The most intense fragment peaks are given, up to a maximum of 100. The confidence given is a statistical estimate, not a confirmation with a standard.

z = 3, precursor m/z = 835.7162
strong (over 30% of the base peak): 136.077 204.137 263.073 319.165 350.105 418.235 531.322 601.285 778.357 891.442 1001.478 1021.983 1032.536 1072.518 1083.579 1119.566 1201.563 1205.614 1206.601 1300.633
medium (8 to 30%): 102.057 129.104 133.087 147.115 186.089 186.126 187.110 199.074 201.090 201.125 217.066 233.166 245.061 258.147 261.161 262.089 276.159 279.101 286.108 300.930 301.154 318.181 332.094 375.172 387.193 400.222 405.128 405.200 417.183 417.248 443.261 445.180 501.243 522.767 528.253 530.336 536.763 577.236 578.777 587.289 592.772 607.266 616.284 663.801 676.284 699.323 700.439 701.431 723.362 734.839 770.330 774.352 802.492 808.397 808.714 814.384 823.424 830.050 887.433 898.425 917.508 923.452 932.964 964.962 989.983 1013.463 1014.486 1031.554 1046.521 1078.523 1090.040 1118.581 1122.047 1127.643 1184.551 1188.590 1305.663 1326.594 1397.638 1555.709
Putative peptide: M(ox)DSLNM(ox)ILSAAGQQDKYSDEEK (0.99)
Calculated mass: 2504.1047 Da; Precursor error: +8.8 ppm; Intensity explained: 41%; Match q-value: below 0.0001; Order taken from the database: M1-D2, G12-D15, S18-D19
Fragment ions: {"263.073": "b2+", "778.357": "y14++", "1021.983": "y18++", "891.442": "y16++", "350.105": "b3+", "136.077": "imm(Y)", "1300.633": "b13-CH4SO+", "814.384": "p-CH4SO+++", "964.962": "y17++", "1122.047": "y20++", "989.983": "y18-CH4SO++", "332.094": "b3-H2O+", "102.057": "imm(E)", "147.115": "y1+", "734.839": "y13++", "1078.523": "y19++", "663.801": "y11++", "276.159": "y2+", "699.323": "y12++", "1013.463": "y18-NH3++", "129.104": "y1-H2O+", "199.074": "b2-CH4SO+", "445.180": "b4-H2O+", "387.193": "y3-H2O+", "1326.594": "y11+", "830.050": "p-NH3+++", "405.200": "y3+", "375.172": "LNM(ox) internal", "932.964": "y17-CH4SO++", "770.330": "y6+", "1555.709": "y14+", "1397.638": "y12+", "1046.521": "y19-CH4SO++", "258.147": "y2-H2O+", "577.236": "b5+", "607.266": "y5+", "898.425": "y7+", "286.108": "b3-CH4SO+", "1090.040": "y20-CH4SO++", "245.061": "b2-H2O+"}

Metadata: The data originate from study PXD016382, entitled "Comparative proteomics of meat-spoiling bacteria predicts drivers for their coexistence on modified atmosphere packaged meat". The sample: material: bacterial cells; medium: meat simulation medium; time: exponential growth phase. Proteins were cut into peptides with trypsin. Note that the data were acquired on Q Exactive HF-X with HCD fragmentation.